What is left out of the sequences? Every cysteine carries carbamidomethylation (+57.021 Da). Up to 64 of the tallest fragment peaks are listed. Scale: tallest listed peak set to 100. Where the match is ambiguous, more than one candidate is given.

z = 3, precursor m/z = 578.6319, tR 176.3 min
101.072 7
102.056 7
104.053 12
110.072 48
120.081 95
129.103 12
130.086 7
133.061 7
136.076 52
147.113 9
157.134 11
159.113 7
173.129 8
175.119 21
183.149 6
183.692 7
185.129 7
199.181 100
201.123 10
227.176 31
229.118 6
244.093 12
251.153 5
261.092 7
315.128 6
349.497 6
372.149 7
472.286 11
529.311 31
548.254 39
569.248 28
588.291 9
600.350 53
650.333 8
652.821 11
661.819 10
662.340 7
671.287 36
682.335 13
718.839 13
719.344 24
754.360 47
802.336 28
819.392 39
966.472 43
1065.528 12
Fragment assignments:
y(1) +R	175.119
y(4) +SCF	569.248
y(5) +I	682.335
y(6) +H	819.392
y(7) +F	966.472
y(8) +V	1065.528
y(10)^2 +Q(+0.98)Q	661.819
y(11)^2 +N	718.839
y(12)^2 +A	754.360
b(2) +LL	227.176
y(9)-18^2	588.291
y(10)-18^2	652.821
a(2)	199.181
int LA-28	157.134
int IS-28	173.129
int LA	185.129
int IS	201.123
int NQ(+0.98)	244.093
int ANQ(+0.98)	315.128
int NQ(+0.98)Q	372.149
imm Q	101.072
imm H	110.072
imm F	120.081
Ranking: {"LLANQ(+0.98)QVFHISCFR": "possible", "LLANQQ(+0.98)VFHISCFR": "unlikely", "LLAN(+0.98)QQVFHISCFR": "unlikely"}
The doubt is over which residue is modified.
Source protein: LIM domain and actin-binding protein 1 (LIMA1, Q9UHB6)
Taxon: Homo sapiens
Precursor neutral mass: 1732.874 Da

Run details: The specimen is from Homo sapiens. Fragmentation = HCD.